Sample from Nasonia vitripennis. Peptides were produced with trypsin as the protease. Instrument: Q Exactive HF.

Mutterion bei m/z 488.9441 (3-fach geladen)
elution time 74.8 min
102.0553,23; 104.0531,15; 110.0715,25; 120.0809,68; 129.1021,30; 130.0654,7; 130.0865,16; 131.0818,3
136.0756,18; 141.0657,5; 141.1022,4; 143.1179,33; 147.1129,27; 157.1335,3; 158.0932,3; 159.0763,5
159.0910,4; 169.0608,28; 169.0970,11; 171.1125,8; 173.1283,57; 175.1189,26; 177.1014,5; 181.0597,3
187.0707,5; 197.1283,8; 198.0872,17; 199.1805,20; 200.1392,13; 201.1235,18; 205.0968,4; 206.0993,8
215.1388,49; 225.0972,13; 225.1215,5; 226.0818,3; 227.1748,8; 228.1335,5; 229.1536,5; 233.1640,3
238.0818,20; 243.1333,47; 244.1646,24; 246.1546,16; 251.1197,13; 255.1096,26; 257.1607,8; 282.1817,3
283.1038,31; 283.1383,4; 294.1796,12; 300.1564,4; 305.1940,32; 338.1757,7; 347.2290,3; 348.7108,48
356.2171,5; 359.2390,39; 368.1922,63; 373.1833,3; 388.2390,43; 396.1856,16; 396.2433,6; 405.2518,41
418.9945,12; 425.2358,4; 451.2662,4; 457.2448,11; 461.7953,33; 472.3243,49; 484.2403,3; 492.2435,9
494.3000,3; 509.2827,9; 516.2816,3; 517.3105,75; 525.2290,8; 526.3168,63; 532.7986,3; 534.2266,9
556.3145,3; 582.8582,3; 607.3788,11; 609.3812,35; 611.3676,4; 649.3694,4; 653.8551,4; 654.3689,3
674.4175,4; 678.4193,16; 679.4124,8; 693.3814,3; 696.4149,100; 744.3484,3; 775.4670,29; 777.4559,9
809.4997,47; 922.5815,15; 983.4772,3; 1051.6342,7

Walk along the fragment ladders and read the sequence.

The precursor has m/z 488.9441 and charge 3+, which gives a neutral mass of 1463.810 Da.

From the C-terminus, the y series, with water plus one proton (19.018) as its origin:
y1 175.1189: +156.1011 = R
y2 246.1546: +71.0357 = A
y3 359.2390: +113.0844 = L/I
y4 472.3243: +113.0853 = L/I
y5 609.3812: +137.0569 = H
y6 696.4149: +87.0337 = S
y7 809.4997: +113.0848 = L/I
y8 922.5815: +113.0818 = L/I
y9 1051.6342: +129.0527 = E
From the final y ion to the whole peptide (MH+): 413.18 = an unread stretch

Combined: [413.18]ELLSHLLAR. These steps give only the mass of each gap. Each L may be isoleucine.

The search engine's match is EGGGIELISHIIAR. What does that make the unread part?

- EGGGI: calculated 413.191, observed 413.18
Total: 1463.810 Da calculated, 1463.810 Da from the precursor.

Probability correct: 0.99
Matched peaks: 102.06 [a1], 110.07 [imm. H], 143.12 [internal GI-CO], 158.09 [y1-NH3], 159.08 [a2], 169.06 [b2-H2O], 171.11 [internal GI], 173.13 [internal IS-CO], 175.12 [y1], 187.07 [b2], 199.18 [internal LI-CO], 201.12 [internal IS], 215.14 [internal IE-CO], 225.10 [internal SH], 225.12 [internal IE-H2O], 226.08 [b3-H2O], 227.17 [internal LI], 228.13 [internal GGI], 243.13 [internal IE], 246.15 [y2], 283.10 [b4-H2O], 300.16 [internal GIE], 305.19 [y5++], 348.71 [y6++], 356.22 [internal IEL], 359.24 [y3], 396.19 [b5-H2O], 396.24 [y7-H2O++], 405.25 [y7++], 451.27 [internal LISH], 461.80 [y8++], 472.32 [y4], 517.31 [y9-H2O++], 525.23 [b6-H2O], 526.32 [y9++], 582.86 [y10++], 609.38 [y5], 611.37 [y11++], 696.41 [y6], 809.50 [y7], 922.58 [y8], 1051.63 [y9]